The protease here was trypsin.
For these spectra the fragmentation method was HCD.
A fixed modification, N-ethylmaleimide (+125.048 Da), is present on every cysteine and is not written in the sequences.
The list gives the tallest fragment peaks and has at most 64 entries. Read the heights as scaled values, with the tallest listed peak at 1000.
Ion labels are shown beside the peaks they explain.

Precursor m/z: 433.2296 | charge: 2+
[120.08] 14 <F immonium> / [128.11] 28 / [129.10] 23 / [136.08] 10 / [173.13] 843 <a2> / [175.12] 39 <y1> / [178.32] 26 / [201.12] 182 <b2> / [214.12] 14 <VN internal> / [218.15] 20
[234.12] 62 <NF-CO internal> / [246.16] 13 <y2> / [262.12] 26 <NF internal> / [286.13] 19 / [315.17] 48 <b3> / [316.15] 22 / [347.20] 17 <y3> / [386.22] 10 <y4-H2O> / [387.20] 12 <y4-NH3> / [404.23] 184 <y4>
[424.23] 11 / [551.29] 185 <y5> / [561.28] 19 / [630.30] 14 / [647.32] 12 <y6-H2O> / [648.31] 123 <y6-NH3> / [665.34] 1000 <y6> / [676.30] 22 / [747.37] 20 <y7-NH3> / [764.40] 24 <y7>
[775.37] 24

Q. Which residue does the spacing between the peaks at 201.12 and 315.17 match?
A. Delta = 114.05; match: asparagine (N) (residue mass 114.04).

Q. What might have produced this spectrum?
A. TVNFGTAR (99%)